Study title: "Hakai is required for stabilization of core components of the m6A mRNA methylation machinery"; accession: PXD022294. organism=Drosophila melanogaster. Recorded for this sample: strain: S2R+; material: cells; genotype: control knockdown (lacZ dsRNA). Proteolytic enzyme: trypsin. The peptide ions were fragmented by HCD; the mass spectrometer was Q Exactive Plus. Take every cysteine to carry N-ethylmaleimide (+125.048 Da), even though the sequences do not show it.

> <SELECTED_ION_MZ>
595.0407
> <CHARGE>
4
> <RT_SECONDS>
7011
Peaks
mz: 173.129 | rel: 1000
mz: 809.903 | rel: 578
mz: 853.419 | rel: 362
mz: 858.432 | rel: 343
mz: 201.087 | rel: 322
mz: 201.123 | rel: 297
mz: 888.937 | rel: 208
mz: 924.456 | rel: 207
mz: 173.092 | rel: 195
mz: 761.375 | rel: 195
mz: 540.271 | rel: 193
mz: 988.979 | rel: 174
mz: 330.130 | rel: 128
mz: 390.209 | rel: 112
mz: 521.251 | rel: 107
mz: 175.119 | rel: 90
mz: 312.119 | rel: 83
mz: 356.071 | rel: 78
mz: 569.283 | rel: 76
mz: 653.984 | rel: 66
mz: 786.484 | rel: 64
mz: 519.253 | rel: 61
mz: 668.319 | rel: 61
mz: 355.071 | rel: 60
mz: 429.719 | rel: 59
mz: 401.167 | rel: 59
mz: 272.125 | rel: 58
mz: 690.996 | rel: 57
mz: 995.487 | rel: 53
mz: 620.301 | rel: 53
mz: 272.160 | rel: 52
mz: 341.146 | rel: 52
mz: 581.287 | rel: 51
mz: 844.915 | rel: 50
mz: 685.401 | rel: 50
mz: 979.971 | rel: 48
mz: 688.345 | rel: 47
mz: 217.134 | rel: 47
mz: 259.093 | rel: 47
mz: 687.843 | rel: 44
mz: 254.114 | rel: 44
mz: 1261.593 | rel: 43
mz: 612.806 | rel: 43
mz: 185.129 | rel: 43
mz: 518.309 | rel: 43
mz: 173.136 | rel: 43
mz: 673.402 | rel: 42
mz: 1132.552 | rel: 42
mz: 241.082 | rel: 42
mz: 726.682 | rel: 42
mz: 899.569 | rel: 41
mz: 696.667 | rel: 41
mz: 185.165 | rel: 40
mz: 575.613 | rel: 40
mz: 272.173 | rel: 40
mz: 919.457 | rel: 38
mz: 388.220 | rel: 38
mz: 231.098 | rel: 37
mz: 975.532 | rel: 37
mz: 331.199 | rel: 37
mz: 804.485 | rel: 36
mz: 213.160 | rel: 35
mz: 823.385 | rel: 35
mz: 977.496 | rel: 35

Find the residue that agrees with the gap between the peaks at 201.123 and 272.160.
Between the peaks lies a gap of 71.037, matching alanine (A), for which the residue mass is 71.037.

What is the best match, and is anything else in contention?
1) SLAEEAASPFLEHHPSTGQGPSK (confidence 99%)

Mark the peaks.
int(AE-28)	173.092
a2	173.129
int(LA)	185.129
int(AE)	201.087
b2	201.123
int(EE-28)	231.098
int(EE-18)	241.082
int(EAA-18)	254.114
int(EE)	259.093
int(EAA)	272.125
b3	272.160
int(AEE-18)	312.119
int(AEE)	330.130
y3	331.199
y4	388.220
int(AEEA)	401.167
y9^2+	429.719
y15^3+	540.271
y16^3+	569.283
y13^2+	687.843
y13^2+ M+1	688.345
y8	761.375
y15^2+	809.903
y16^2+	853.419
y9	858.432
y17^2+	888.937
y18^2+	924.456
y19-18^2+	979.971
y19^2+	988.979
y10	995.487
y11	1132.552
y12	1261.593